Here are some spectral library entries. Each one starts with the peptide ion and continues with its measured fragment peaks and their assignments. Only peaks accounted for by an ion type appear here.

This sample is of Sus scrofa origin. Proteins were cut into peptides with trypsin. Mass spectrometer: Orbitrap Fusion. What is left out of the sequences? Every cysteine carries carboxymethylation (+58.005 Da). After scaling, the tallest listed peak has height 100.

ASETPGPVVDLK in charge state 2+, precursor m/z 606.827
129.101 | 6 = y1-H2O+
131.080 | 5 = a2+
141.065 | 6 = b2-H2O+
147.112 | 3 = y1+
159.075 | 9 = b2+
199.070 | 2 = SE-H2O internal
213.086 | 6 = ET-H2O internal
217.081 | 2 = SE internal
231.096 | 7 = ET internal
260.196 | 10 = y2+
270.107 | 14 = b3-H2O+
288.118 | 5 = b3+
300.118 | 2 = SET-H2O internal
318.129 | 6 = SET internal
351.204 | 3 = PGPV internal
361.170 | 3 = a4+
371.155 | 8 = b4-H2O+
375.223 | 4 = y3+
389.166 | 13 = b4+
412.747 | 21 = y8++
450.270 | 4 = PGPVV internal
454.265 | 3 = y9-H2O++
463.271 | 4 = y9++
474.292 | 4 = y4+
565.298 | 10 = PGPVVD internal
597.821 | 6 = precursor-H2O++
670.414 | 8 = y6+
727.436 | 12 = y7+
806.480 | 3 = y8-H2O+
824.489 | 100 = y8+
925.537 | 10 = y9+
1036.572 | 2 = y10-H2O+
1054.579 | 2 = y10+
Assignment confidence: 0.99